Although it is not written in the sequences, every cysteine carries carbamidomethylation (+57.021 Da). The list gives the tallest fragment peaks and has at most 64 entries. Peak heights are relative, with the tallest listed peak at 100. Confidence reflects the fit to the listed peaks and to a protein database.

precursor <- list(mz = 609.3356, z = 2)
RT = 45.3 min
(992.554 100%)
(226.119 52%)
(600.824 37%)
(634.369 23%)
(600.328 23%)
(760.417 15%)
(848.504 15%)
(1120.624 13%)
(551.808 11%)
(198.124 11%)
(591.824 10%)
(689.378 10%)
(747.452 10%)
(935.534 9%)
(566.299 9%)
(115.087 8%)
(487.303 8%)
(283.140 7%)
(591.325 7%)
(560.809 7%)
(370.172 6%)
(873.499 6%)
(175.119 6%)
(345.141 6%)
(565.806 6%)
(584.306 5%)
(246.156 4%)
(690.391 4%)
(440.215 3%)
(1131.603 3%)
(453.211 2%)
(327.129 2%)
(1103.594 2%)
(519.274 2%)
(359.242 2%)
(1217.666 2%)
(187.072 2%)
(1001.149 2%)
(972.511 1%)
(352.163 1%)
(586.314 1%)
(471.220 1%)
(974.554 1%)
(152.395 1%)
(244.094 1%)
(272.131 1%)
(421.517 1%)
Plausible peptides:
#1 PQGSTIFQIAR: 99%
Theoretical neutral mass: 1216.6564 Da | Precursor error: +0.2 ppm | Cleavages seen: 10 of 10 | Neutral mass: 1216.657 Da
Fragment assignments: y1 175.119; a2 198.124; b2 226.119; y2 246.156; b3 283.140; b4-H2O 352.163; y3 359.242; b4 370.172; b5-H2O 453.211; b5 471.220; y4 487.303; y10-H2O++ 551.808; y10++ 560.809; b6-H2O 566.299; b6 584.306; prec-H2O++ 600.328; prec-NH3++ 600.824; y5 634.369; y6 747.452; y7 848.504; y8 935.534; b9 972.511; y9 992.554; y10-NH3 1103.594; prec 1217.666

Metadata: The biological source of the sample is Homo sapiens. Fragmentation mode: HCD.